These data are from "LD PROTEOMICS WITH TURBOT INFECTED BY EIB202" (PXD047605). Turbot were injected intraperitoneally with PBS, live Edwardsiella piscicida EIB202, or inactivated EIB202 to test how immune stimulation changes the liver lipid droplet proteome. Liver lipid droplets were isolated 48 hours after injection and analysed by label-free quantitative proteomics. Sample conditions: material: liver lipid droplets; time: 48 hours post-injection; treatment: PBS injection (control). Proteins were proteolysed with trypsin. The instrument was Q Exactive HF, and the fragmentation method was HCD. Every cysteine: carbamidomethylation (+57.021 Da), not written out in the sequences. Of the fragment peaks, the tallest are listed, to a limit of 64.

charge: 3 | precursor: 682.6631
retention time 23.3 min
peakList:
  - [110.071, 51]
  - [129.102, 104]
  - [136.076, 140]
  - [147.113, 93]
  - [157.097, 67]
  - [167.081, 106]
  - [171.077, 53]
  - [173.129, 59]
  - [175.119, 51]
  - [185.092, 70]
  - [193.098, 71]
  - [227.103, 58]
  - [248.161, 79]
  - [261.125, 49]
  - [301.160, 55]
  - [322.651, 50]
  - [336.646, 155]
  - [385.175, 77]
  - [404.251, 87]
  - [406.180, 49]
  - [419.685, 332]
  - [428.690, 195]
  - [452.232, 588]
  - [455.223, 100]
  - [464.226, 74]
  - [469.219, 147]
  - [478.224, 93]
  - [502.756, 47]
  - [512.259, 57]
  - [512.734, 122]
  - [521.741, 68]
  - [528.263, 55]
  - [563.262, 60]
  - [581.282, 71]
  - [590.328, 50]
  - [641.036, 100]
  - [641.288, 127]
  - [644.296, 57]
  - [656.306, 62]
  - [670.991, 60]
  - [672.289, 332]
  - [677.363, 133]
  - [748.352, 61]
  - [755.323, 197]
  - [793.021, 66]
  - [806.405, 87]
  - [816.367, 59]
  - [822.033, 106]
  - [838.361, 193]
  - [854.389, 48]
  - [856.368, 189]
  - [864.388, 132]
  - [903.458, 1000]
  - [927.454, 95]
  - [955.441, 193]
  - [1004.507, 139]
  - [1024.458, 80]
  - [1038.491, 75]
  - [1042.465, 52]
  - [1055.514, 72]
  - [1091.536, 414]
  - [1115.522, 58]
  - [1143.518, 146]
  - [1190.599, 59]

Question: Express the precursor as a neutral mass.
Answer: 2044.967 Da, which is the difference m/z − 1.00728 multiplied by 3.

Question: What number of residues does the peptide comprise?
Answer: Residue count: 19.

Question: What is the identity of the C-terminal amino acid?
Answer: K, that is, lysine.

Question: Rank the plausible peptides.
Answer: SGRPNCPSVSTPESWGVTK [99%]

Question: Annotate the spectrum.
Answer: 129.10 y1-H2O, 147.11 y1, 157.10 GV internal, 167.08 PS-H2O internal, 185.09 PS internal, 227.10 PE internal, 248.16 y2, 301.16 b3, 336.65 b6^2, 385.18 b7^2, 404.25 y4, 419.69 b8-H2O^2, 428.69 b8^2, 452.23 y8^2, 469.22 b9-H2O^2, 478.22 b9^2, 502.76 y9^2, 512.26 b5, 512.73 b10-H2O^2, 521.74 b10^2, 563.26 b11-H2O^2, 590.33 y5, 644.30 a6, 656.31 PESWGV internal, 672.29 b6, 677.36 y6, 806.41 y7, 816.37 y15-NH3^2, 838.36 b8-H2O, 856.37 b8, 903.46 y8, 955.44 b9, 1004.51 y9, 1024.46 b10-H2O, 1042.47 b10, 1091.54 y10, 1115.52 a11, 1143.52 b11, 1190.60 y11

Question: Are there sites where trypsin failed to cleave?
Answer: None were missed.

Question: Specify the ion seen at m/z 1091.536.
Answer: mz=1091.536; ion=y10; description=the last 10 residues (STPESWGVTK), charge 1+